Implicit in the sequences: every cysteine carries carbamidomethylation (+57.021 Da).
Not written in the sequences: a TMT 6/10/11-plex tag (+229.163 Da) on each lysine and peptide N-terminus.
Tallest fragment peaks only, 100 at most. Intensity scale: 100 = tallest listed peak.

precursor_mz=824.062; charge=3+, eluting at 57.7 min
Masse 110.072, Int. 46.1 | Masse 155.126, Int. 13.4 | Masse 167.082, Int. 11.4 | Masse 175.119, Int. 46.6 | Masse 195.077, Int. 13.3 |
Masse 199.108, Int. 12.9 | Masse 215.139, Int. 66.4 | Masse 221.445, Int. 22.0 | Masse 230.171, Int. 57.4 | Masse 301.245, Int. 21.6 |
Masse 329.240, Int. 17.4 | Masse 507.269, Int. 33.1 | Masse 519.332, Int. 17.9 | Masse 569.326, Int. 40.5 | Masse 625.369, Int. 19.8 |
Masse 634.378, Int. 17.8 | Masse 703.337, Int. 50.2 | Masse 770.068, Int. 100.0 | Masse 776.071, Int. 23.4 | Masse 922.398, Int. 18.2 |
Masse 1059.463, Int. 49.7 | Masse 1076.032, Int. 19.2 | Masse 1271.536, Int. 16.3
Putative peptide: VQAM(+15.99)KS(+79.97)PDHNGEDNFAR
Reliability: 90%
Elemental formula: C95[13C]8H163N28[15N]2O36PS | Bonds covered: 6 of 16 | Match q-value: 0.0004 | Protein: Tyrosine-protein phosphatase non-receptor type 12 (Ptpn12, P35831) | Position in protein: 14-30 | Species: Mus musculus | Precursor neutral mass: 2469.164 Da | Stretches of unproven order: Q2-S6, P7-D8, N10-D13, N14-A16
Ions assigned:
imm. H 110.07
y(1) 175.12
whole tag 230.17
a(1) 301.25
b(1) 329.24
y(4) 507.27
y(8) 922.40
y(9) 1059.46
y(11) 1271.54

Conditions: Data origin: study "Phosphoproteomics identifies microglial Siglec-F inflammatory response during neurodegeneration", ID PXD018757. The sample was taken from Mus musculus. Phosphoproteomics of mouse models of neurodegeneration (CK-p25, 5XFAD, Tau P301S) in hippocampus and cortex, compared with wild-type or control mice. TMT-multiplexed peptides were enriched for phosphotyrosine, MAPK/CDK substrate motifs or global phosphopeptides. The sample: method: TMT labelled, phosphopeptide enrichment, LC-MS/MS. Digestion was done with trypsin. Ions fragmented via HCD.